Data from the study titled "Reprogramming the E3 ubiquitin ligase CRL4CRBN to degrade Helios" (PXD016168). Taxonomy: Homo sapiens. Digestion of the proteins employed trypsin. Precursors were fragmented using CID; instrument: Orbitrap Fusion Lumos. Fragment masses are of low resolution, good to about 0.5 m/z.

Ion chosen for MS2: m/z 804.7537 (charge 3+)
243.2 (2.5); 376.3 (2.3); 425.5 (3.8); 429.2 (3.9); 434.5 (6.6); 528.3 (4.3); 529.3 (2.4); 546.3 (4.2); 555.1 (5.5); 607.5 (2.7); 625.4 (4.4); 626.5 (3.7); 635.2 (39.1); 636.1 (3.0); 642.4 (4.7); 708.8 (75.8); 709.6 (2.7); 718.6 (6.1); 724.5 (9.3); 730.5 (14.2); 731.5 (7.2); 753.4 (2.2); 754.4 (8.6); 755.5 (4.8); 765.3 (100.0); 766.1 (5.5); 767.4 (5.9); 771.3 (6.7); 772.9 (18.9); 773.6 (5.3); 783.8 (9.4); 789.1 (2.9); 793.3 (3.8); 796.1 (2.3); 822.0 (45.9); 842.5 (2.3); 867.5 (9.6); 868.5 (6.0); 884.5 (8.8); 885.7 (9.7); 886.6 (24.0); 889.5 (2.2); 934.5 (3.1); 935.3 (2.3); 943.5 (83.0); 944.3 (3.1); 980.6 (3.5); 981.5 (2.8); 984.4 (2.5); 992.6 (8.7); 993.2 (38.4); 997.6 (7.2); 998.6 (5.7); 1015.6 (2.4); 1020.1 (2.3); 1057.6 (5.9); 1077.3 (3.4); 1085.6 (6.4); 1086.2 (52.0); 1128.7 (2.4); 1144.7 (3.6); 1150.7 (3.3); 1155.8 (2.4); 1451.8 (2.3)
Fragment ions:
  765.3 y10++
  943.5 y13++
  708.8 y9++
  635.2 y8++
  730.5 y4
  885.7 y12++
  867.5 y5
  724.5 y16+++
  884.5 b8
  992.6 y14++
  754.4 b7-NH3
  731.5 y4 13C
  997.6 b9
  771.3 b7
  1085.6 y16++
  868.5 y5 13C
  998.6 b9 13C
  773.6 b13++
  755.5 b7-NH3 13C
  642.4 b6
  625.4 b6-NH3
  528.3 b5
  429.2 b4
  1144.7 b10
  243.2 b2
  376.3 y1
  753.4 b7-H2O
Putative peptide: IEGEVNEILFC(cam)QLHPEQK(tmt), very high
Modified residues: carbamidomethylation on C11 and a TMT 6/10/11-plex tag on K18
Formula: C104[13C]4H171N26[15N]O33S
Calculated monoisotopic mass: 2411.2358 Da
Mass error: +1.4 ppm
Share of listed intensity explained: 60%
Cleavages seen: 11 of 17
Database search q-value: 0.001
From protein: eEF1A lysine and N-terminal methyltransferase (METTL13, Q8N6R0)
Protein positions: 642-659
Species: Homo sapiens
Precursor neutral mass: 2411.239 Da
Residues whose order the peaks leave open: I1-E2, G3-E4, C11-L13, P15-Q17